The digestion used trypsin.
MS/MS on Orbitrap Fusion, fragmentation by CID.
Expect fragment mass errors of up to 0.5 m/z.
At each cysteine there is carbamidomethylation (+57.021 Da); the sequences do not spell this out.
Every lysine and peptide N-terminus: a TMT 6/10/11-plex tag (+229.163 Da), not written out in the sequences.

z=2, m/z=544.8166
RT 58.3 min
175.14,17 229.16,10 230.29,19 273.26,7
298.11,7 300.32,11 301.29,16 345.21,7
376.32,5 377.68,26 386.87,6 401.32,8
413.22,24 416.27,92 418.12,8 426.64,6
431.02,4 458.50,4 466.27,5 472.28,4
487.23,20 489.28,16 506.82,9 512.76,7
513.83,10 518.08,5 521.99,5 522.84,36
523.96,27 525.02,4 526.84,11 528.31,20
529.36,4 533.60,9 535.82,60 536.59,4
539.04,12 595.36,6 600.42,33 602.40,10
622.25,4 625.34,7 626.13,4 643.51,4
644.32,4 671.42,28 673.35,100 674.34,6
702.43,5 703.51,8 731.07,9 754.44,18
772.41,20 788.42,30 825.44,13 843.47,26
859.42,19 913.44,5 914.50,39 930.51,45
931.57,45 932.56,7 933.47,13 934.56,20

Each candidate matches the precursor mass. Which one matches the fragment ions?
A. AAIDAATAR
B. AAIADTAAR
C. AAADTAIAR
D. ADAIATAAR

Option D. Per candidate, the matched b and y ions number 9 for A, 9 for B, 5 for C and 14 for D.

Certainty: 99%
Annotated peaks:
y7	673.35
b2	416.27
precursor-H2O^2	535.82
b8	914.50
b4	600.42
y8	788.42
b5	671.42
b7	843.47
b6	772.41
b3	487.23
b6-H2O	754.44
y1	175.14
b1	301.29
y5	489.28
b7-H2O	825.44
y6	602.40
y2-NH3	229.16
a1	273.26
y7 M+1	674.34
y5-NH3	472.28